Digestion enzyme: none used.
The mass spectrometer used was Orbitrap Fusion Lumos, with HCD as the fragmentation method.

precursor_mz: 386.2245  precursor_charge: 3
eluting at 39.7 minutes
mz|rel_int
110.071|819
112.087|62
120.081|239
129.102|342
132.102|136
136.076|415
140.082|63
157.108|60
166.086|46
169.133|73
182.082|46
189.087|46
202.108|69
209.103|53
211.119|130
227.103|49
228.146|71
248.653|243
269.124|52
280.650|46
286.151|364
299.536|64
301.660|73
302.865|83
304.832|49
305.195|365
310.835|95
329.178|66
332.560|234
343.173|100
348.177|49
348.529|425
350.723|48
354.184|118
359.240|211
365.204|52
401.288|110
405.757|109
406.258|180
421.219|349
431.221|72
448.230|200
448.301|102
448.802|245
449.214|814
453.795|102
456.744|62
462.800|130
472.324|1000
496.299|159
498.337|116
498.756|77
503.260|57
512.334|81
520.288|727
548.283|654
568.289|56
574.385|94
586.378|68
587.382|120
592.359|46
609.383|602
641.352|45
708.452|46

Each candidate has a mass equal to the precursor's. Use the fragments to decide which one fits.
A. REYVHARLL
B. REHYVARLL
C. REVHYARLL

Best fit: A

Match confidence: 0.99
Annotation: 110.071 is imm(H) | 112.087 is imm(R-NH3) | 132.102 is y_1 | 136.076 is imm(Y) | 209.103 is internal HA | 228.146 is internal AR | 269.124 is b_2-NH3 | 286.151 is b_2 | 305.195 is y_5²⁺ | 343.173 is b_5²⁺ | 365.204 is internal HAR | 401.288 is y_3 | 421.219 is a_3 | 448.230 is b_7-NH3²⁺ | 449.214 is b_3 | 456.744 is b_7²⁺ | 472.324 is y_4 | 520.288 is a_4 | 548.283 is b_4 | 592.359 is y_5-NH3 | 609.383 is y_5 | 708.452 is y_6